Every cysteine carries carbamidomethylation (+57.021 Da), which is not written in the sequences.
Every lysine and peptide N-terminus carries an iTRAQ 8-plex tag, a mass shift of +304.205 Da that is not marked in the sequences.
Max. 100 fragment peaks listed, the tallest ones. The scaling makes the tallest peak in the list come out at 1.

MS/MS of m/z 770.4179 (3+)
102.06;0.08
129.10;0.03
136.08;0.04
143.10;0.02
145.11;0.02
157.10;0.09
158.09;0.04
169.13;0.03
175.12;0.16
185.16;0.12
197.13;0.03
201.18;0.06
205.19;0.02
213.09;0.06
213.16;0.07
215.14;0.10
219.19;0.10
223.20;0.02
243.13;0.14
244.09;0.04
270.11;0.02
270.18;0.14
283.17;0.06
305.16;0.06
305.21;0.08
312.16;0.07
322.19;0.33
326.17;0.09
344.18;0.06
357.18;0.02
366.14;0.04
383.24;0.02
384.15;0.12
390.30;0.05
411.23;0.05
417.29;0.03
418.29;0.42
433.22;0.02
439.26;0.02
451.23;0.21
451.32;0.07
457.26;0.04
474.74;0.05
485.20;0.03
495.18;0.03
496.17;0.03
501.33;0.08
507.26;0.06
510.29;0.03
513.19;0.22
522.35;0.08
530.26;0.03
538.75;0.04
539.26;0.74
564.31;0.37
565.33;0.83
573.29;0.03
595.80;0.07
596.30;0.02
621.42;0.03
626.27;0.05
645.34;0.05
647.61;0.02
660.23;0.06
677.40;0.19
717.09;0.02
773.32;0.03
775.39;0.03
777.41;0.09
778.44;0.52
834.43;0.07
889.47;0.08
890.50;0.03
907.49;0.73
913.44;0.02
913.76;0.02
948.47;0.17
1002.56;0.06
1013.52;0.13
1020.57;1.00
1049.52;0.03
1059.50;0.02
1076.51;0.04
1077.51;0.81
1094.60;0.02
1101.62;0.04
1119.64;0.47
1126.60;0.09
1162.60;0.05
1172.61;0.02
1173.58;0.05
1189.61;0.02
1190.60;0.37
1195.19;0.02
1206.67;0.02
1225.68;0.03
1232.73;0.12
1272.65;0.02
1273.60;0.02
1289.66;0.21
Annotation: [(175.12, "y1"), (322.19, "y2"), (451.23, "y3"), (564.31, "y4"), (677.40, "y5"), (778.44, "y6"), (907.49, "y7"), (1020.57, "y8"), (1119.64, "y9"), (1232.73, "y10"), (418.29, "b1"), (565.33, "b2"), (777.41, "b4"), (834.43, "b5"), (948.47, "b6"), (1077.51, "b7"), (1190.60, "b8"), (1289.66, "b9"), (158.09, "y1-NH3"), (305.16, "y2-NH3"), (433.22, "y3-H2O"), (889.47, "y7-H2O"), (1002.56, "y8-H2O"), (1101.62, "y9-H2O"), (1013.52, "b7-CH4SO"), (1059.50, "b7-H2O"), (1126.60, "b8-CH4SO"), (1173.58, "b8-NH3"), (1272.65, "b9-NH3"), (390.30, "a1"), (1049.52, "a7"), (1162.60, "a8"), (185.16, "int LV-CO"), (197.13, "int TL-H2O"), (213.09, "int PD"), (213.16, "int LV"), (215.14, "int TL"), (243.13, "int EL"), (244.09, "int NE"), (270.11, "int PDG"), (326.17, "int IET-H2O"), (344.18, "int IET"), (384.15, "int PDGN"), (457.26, "int IETL"), (513.19, "int PDGNE"), (626.27, "int PDGNEL"), (102.06, "immonium E"), (305.21, "whole tag")]
Peptide call: IM(+15.99)PDGNELVIETLLEFR
Assignment confidence: confident
Modified residues: oxidation on M2 | Molecular formula: C96[13C]7H169N24[15N]O32S | Calculated mass: 2308.2291 Da | Error: +1.2 ppm | Source protein: Uncharacterized protein (PTTT1_LOCUS48086, A0A8J9SGR6) | Protein's organism: Phaeodactylum tricornutum | Residues whose order the peaks leave open: P3-D4

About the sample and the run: Organism(s): Phaeodactylum tricornutum. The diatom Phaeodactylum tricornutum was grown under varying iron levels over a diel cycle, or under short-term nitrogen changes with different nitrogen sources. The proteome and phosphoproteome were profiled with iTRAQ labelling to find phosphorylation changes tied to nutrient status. Sample details: material: cells. The protein sample was treated with trypsin for digestion. Analysis was carried out on LTQ Orbitrap Velos.